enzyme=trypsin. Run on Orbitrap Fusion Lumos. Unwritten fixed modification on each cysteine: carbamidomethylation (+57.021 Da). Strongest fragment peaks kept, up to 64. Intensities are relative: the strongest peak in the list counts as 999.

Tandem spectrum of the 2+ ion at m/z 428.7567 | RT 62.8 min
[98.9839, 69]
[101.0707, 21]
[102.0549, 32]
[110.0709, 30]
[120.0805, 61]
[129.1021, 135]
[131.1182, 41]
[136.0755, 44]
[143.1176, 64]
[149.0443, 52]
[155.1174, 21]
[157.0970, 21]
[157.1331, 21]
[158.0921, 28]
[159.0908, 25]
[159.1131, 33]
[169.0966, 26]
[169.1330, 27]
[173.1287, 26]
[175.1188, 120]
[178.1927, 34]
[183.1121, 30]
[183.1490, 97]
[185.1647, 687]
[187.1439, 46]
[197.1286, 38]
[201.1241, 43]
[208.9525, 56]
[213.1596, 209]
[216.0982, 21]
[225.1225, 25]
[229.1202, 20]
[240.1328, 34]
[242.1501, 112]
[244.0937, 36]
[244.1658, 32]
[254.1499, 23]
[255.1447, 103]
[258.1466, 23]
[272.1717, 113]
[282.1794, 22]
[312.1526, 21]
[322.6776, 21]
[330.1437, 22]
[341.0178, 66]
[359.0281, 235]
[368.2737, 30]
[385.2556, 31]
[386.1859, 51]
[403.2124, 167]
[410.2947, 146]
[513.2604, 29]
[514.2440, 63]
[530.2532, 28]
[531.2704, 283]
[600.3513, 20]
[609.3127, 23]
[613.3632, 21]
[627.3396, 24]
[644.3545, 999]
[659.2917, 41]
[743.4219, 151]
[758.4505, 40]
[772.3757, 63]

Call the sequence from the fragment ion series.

For the precursor at m/z 428.7567 in charge state 2+, the neutral mass is 855.499 Da.

The y ions, taken from the C-terminus, build up from water plus a proton (19.018):
y1 175.1188: +156.1010 = R
y2 272.1717: +97.0529 = P
y3 403.2124: +131.0407 = M
y4 531.2704: +128.0580 = Q
y5 644.3545: +113.0841 = L/I
y6 743.4219: +99.0674 = V
The gap from the last y ion to the whole peptide (MH+) is 113.08, which corresponds to L/I

So the match is LVLQMPR, and its mass works out to 855.500 Da. Note that the steps do not separate L from I.

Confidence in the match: very high
Assigned peaks: 175.1188 (y1), 272.1717 (y2), 403.2124 (y3), 531.2704 (y4), 644.3545 (y5), 322.6776 (y5(2+)), 743.4219 (y6), 213.1596 (b2), 158.0921 (y1-17), 255.1447 (y2-17), 386.1859 (y3-17), 513.2604 (y4-18), 514.2440 (y4-17), 185.1647 (a2), 242.1501 (int LQ), 101.0707 (Q immonium)